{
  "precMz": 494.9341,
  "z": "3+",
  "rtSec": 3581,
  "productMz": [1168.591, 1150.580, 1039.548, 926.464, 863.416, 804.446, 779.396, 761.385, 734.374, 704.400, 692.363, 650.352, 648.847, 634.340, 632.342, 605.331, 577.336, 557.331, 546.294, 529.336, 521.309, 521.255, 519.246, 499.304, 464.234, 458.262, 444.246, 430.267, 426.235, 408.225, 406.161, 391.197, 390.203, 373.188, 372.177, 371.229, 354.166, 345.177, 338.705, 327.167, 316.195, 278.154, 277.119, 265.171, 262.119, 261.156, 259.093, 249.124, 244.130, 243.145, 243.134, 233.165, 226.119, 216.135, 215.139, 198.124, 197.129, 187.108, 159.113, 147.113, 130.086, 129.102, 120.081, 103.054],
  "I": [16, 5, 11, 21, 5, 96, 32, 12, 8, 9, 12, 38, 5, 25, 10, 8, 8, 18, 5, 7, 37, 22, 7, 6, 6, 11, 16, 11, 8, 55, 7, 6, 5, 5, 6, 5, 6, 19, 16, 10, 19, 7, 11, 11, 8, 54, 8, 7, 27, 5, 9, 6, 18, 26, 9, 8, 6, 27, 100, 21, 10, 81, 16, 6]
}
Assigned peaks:
- y1, 147.113
- y2, 261.156
- y3, 408.225
- y4, 521.309
- y5, 650.352
- y6, 779.396
- y6^2, 390.203
- y7, 926.464
- y8, 1039.548
- y9, 1168.591
- y10^2, 648.847
- y11^2, 692.363
- b2, 187.108
- b4, 444.246
- b5, 557.331
- b6, 704.400
- y1-H2O, 129.102
- y1-NH3, 130.086
- y2-H2O, 243.145
- y2-NH3, 244.130
- y3-NH3, 391.197
- y5-H2O, 632.342
- y6-H2O, 761.385
- y9-H2O, 1150.580
- b4-H2O, 426.235
- a2, 159.113
- a5, 529.336
- int(SK-H2O), 198.124
- int(EI-CO), 215.139
- int(SK), 216.135
- int(EI), 243.134
- int(FE-CO), 249.124
- int(EE), 259.093
- int(FN), 262.119
- int(FE), 277.119
- int(SKE-H2O), 327.167
- int(SKE), 345.177
- int(EEL-H2O), 354.166
- int(KEI), 371.229
- int(EEL), 372.177
- int(FEE), 406.161
- int(SKEI), 458.262
- int(EIFE), 519.246
- imm. F, 120.081
Peptide candidates:
- VSKEIFEELFNK (0.99)
Calculated monoisotopic mass: 1481.7766 Da
Precursor mass error: +2.6 ppm
Backbone bonds with an ion: 11 of 11
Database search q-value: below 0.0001
Protein match: Phosphoenolpyruvate carboxykinase (ATP) (pckA, A0AA86AKD5)
Location: 81-92
Measured neutral mass: 1481.780 Da
Residues the ladder does not order: none

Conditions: The study's record names Sulfurospirillum multivorans and Sulfurospirillum cavolei NBRC 109482. enzyme=trypsin. Fragment spectra were generated by HCD and measured on Orbitrap Fusion.